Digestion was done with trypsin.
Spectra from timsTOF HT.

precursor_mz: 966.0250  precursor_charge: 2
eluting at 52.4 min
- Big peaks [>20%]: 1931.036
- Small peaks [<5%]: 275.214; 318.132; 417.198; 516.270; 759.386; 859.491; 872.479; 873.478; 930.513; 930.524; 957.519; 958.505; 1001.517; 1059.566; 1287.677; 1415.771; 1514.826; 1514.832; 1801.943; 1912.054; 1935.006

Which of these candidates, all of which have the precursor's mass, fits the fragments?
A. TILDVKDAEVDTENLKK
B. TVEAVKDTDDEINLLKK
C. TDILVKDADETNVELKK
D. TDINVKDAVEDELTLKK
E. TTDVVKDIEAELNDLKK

TTDVVKDIEAELNDLKK (E). Matched b and y ions stand at 0 for A, 0 for B, 0 for C, 0 for D and 12 for E.

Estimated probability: 99%
Ion assignments:
precursor 1931.036
b4 417.198
b7 759.386
y12 1415.771
y7 859.491
y9 1059.566
y8 930.524
b3 318.132
b9 1001.517
y13 1514.832
b5 516.270
y11 1287.677
b8 872.479